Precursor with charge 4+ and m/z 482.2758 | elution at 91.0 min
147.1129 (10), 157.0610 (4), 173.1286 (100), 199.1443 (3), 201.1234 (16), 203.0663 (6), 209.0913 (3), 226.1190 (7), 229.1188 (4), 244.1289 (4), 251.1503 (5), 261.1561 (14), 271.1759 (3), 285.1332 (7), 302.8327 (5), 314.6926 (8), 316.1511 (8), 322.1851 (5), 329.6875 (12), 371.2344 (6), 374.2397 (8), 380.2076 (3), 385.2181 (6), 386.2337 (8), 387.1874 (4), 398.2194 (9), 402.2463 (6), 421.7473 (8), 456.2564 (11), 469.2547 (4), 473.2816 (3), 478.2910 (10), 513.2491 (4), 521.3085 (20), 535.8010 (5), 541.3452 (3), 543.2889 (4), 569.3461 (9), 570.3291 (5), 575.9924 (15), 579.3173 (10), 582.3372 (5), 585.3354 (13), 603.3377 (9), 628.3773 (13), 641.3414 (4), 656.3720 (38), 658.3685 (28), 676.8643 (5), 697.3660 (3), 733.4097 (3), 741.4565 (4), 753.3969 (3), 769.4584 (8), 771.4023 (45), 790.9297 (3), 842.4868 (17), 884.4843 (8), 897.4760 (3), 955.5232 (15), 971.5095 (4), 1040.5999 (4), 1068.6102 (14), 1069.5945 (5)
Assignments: y1 147.1129, y2 261.1561, y3 374.2397, y4 521.3085, y5 658.3685, y5++ 329.6875, y6++ 386.2337, y7 842.4868, y7++ 421.7473, y8++ 478.2910, y9++ 535.8010, y10++ 579.3173, y15+++ 575.9924, b2 201.1234, b5 585.3354, b6 656.3720, b7 769.4584, b9 971.5095, y2-NH3 244.1289, y5-NH3 641.3414, a2 173.1286, a6 628.3773, a7 741.4565, internal SD 203.0663, internal DL 229.1188, internal LH 251.1503, internal HF 285.1332, internal LSD 316.1511, internal ALH 322.1851, internal LRD 385.2181, internal DALS 387.1874, internal LHF 398.2194, internal LRDA 456.2564, internal ALHF 469.2547
Potential peptides:
1. SILRDALSDLALHFLNK	99%
Mods: none | Monoisotopic mass: 1925.0734 Da | Share of listed intensity explained: 69% | Backbone bonds with an ion: 13 of 16 | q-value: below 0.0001 | Protein: T-complex protein 1 subunit delta (Cct4, P80315) | Protein positions: 303-319 | Organism: Mus musculus

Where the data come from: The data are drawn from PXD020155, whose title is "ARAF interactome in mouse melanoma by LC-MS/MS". Sample organism: Mus musculus. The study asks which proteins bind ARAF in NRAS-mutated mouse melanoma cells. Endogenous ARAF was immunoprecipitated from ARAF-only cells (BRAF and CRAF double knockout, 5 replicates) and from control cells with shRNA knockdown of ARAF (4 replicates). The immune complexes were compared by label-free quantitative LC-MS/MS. Sample details: strain: NRAS-mutated mouse melanoma cells; material: cultured melanoma cells; medium: HAM F-12 with 10% fetal bovine serum; extract: anti-ARAF immunoprecipitation, on-bead tryptic digest. The protease used was trypsin. Spectra were acquired by HCD fragmentation; the instrument was Q Exactive HF-X.